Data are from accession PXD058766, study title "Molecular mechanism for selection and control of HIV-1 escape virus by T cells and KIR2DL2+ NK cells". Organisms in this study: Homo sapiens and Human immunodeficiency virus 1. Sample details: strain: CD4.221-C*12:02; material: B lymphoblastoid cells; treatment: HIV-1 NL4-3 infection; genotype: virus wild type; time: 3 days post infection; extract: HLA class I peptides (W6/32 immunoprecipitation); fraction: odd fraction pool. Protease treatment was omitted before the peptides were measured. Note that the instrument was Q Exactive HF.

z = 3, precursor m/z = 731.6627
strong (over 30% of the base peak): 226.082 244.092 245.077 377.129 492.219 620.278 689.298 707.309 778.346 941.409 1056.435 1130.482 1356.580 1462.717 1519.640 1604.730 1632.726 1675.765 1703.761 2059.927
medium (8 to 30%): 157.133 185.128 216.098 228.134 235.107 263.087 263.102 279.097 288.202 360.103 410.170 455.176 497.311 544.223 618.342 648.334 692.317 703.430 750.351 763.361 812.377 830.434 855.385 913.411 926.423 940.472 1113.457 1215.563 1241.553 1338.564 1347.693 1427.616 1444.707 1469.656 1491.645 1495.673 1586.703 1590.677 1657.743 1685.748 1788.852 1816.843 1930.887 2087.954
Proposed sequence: RGYDQSAYDGKDYIALNED
Assignment confidence: 99%
Other possibilities: none found
Modifications: none
Elemental formula: C94H137N25O36
Calculated mass: 2191.9658 Da
Matched intensity: 69%
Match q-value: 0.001
Protein match: HLA class I histocompatibility antigen, C alpha chain (HLA-C, P10321)
Residues: 135-153
Observed mass: 2191.966 Da
Residues whose order the peaks leave open: R1-D4
Peak labels: 263.087 y2; 377.129 y3; 492.219 b4; 620.278 b5; 707.309 b6; 778.346 b7; 941.409 b8; 1056.435 b9; 1113.457 b10; 1241.553 b11; 1356.580 b12; 1519.640 b13; 1632.726 b14; 1703.761 b15; 1816.843 b16; 1930.887 b17; 2059.927 b18; 245.077 y2-H2O; 360.103 y3-NH3; 544.223 y5-NH3; 689.298 b6-H2O; 1338.564 b12-H2O; 1685.748 b15-H2O; 750.351 a7; 913.411 a8; 1491.645 a13; 1604.730 a14; 1675.765 a15; 1788.852 a16; 157.133 int IA-CO; 185.128 int IA; 216.098 int QS; 228.134 int LN; 235.107 int AY; 244.092 int DQ; 279.097 int YD